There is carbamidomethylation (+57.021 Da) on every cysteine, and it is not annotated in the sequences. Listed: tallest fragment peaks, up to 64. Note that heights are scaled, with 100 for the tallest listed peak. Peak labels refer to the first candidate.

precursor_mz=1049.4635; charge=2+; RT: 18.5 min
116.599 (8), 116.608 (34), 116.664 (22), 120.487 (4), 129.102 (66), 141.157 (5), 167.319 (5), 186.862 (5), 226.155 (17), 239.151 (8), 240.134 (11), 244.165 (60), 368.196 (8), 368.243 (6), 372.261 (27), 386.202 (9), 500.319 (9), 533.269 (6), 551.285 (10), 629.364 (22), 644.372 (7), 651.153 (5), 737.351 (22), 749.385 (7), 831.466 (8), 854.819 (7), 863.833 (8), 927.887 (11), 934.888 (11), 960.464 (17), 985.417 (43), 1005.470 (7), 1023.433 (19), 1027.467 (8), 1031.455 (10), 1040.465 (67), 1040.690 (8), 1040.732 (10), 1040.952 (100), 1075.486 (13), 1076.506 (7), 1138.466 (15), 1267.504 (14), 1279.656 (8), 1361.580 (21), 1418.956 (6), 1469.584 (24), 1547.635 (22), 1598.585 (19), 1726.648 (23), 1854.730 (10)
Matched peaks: 244.165 -> y2 | 372.261 -> y3 | 500.319 -> y4 | 629.364 -> y5 | 960.464 -> y8 | 1075.486 -> y9 | 1361.580 -> y12 | 1547.635 -> y14 | 934.888 -> y17²⁺ | 985.417 -> y18²⁺ | 551.285 -> b5 | 737.351 -> b7 | 1023.433 -> b10 | 1138.466 -> b11 | 1267.504 -> b12 | 1469.584 -> b14 | 1598.585 -> b15 | 1726.648 -> b16 | 863.833 -> b16²⁺ | 1854.730 -> b17 | 927.887 -> b17²⁺ | 129.102 -> y1-H2O | 226.155 -> y2-H2O | 386.202 -> b4-H2O | 533.269 -> b5-H2O | 854.819 -> b16-H2O²⁺ | 1040.465 -> precursor-H2O²⁺ | 1040.952 -> precursor-NH3²⁺
Candidate: KTSSFGEGNDDESDEQKPK 99%
Modified residues: none
Chemical formula: C85H132N24O38
Calculated mass: 2096.9134 Da
Error: -0.5 ppm
Matched intensity: 77%
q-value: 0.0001
Organism: Marchantia polymorpha
Observed mass: 2096.912 Da

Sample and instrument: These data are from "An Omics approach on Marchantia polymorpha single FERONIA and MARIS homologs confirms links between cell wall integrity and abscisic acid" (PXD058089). Organism(s): Marchantia polymorpha. The sample: run type: fraction series; material: thallus with rhizoids; pooled conditions: Tak-1, Tak-2, Mpfer-1, Mpmri-1; extract: strong cation exchange fractionation; fraction: SCX fraction 6. Protein digestion was performed with trypsin. The peptide ions were fragmented by HCD; the mass spectrometer was Q Exactive Plus.